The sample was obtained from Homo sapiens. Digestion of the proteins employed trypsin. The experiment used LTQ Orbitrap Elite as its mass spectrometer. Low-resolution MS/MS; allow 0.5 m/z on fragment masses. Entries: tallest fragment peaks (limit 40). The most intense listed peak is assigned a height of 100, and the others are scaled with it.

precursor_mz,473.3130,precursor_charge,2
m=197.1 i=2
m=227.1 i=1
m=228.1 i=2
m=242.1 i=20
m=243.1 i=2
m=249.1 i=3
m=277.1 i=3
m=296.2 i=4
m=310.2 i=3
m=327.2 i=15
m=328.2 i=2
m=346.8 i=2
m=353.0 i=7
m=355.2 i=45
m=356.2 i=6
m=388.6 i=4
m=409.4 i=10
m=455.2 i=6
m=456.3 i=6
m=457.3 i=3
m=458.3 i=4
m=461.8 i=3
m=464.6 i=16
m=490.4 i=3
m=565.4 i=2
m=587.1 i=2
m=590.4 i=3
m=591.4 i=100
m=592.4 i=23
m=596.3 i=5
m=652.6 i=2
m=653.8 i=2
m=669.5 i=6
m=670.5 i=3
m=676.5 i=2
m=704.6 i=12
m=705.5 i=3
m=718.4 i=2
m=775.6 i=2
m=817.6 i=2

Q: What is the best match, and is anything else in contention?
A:
1. GALLPLSIR(+6) [near certain]

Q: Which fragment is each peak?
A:
m/z 242.1: b3
m/z 296.2: y5 2+
m/z 327.2: a4
m/z 353.0: y6 2+
m/z 355.2: b4
m/z 356.2: b4 iso1
m/z 409.4: y7 2+
m/z 464.6: prec-H2O 2+
m/z 565.4: b6
m/z 591.4: y5
m/z 592.4: y5 iso1
m/z 704.6: y6
m/z 705.5: y6 iso1

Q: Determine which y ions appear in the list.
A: y5, y6 and y7.

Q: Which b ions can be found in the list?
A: b3, b4 and b6.

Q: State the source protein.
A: Exocyst complex component 2 (EXOC2, Q96KP1), residues 519 to 527.